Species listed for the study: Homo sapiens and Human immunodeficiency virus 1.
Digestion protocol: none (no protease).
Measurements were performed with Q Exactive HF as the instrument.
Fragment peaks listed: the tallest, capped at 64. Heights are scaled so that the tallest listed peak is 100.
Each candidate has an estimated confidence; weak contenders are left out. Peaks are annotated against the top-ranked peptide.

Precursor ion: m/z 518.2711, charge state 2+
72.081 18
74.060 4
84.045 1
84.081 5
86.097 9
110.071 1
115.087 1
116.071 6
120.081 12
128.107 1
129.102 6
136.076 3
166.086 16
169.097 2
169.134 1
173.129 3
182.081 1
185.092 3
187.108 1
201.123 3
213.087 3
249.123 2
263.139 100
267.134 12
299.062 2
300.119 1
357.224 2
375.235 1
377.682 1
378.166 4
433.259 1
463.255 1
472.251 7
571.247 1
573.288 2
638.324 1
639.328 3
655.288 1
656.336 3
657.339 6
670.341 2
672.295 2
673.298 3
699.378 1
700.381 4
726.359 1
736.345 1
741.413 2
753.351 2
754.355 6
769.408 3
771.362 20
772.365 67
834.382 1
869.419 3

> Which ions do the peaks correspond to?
{"72.081": "immonium V", "74.060": "immonium T", "84.045": "immonium E-H2O", "84.081": "immonium K-NH3", "120.081": "immonium F", "166.086": "y1", "169.097": "b2-H2O", "187.108": "b2", "249.123": "y2-H2O", "267.134": "y2", "463.255": "y4", "573.288": "b5", "670.341": "b6", "741.413": "a7", "769.408": "b7"}

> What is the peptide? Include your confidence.
VSKEEPVTF (99%)

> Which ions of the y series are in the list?
y1, y2 and y4.

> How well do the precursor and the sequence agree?
Theoretical m/z = 518.2715, thus error = -0.8 ppm.

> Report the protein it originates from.
Merlin (NF2, P35240, Homo sapiens), residues 86 to 94.